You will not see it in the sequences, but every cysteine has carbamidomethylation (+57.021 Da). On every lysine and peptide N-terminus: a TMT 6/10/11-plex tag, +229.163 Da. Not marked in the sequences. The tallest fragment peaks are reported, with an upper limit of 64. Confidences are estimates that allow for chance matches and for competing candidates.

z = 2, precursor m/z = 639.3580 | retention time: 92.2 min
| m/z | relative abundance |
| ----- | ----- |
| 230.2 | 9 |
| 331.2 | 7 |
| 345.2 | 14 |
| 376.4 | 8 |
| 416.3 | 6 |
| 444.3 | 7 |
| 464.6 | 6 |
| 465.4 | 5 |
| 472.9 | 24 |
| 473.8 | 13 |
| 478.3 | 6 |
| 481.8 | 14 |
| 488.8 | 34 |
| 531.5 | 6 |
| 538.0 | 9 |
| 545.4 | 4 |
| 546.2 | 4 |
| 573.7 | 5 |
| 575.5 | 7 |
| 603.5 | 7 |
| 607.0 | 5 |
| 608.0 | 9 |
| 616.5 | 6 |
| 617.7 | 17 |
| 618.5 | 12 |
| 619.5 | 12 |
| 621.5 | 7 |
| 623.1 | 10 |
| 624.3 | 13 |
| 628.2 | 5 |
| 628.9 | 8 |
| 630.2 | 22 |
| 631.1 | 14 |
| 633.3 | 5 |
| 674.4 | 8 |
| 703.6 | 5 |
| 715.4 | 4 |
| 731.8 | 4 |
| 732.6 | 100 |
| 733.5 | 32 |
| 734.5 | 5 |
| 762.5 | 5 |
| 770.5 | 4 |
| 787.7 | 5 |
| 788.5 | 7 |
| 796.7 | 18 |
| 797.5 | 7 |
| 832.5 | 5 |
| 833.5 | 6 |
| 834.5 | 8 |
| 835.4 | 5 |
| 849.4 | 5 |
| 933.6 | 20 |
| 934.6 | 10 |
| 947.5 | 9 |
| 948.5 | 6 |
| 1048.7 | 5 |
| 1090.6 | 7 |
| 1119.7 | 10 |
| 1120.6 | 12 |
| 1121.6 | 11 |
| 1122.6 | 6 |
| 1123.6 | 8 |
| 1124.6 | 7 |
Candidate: TIMASIQER
Match confidence: 0.90
PTMs: only the fixed ones
Calculated monoisotopic mass: 1276.7012 Da
Cleavages seen: 4 of 8
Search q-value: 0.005
Protein: Palmitoyltransferase ZDHHC8 (ZDHHC8, Q9ULC8)
Protein positions: 547-555
Organism: Homo sapiens
Neutral mass: 1276.701 Da
Annotated peaks: b1 = 331.2; a2 = 416.3; b2 = 444.3; y4 = 545.4; b3 = 575.5; p-H2O 2+ = 630.2; y6 = 703.6; b5-H2O = 715.4; y7 = 834.5; y8 = 947.5; y8 13C = 948.5

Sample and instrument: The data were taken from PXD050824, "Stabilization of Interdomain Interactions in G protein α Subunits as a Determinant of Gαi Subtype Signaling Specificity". Sample origin: Homo sapiens. Digested with trypsin. Recorded with CID fragmentation (instrument: Orbitrap Fusion). MS2 resolution: low (0.5 m/z tolerance).